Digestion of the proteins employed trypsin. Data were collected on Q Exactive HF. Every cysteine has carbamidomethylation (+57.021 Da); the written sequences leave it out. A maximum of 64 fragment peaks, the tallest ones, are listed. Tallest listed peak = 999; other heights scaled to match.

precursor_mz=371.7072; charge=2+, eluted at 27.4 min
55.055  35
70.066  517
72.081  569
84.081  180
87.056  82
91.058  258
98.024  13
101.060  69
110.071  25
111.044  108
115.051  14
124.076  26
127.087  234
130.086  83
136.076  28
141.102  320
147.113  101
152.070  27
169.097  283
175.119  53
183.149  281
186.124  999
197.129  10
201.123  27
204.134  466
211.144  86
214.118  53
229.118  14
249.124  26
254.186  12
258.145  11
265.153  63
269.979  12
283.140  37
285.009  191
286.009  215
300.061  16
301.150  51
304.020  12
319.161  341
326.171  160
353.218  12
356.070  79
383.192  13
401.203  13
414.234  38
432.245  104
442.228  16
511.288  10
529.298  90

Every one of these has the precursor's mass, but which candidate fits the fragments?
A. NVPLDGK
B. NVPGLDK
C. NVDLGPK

Selected: A, NVPLDGK. A count of matched b and y ions gives 7 for A, 5 for B and 5 for C.

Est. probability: 99%
Peak labels:
Imm-P 70.066
Imm-V 72.081
Imm-K-NH3 84.081
a1 87.056
y1-NH3 130.086
y1 147.113
internal-PL-CO 183.149
a2 186.124
internal-VP 197.129
internal-LD-CO 201.123
y2 204.134
internal-PL 211.144
b2 214.118
internal-LD 229.118
y5^2+ 265.153
y3-H2O 301.150
y3 319.161
internal-PLD 326.171
internal-PLDG 383.192
y4-H2O 414.234
y4 432.245
y5-H2O 511.288
y5 529.298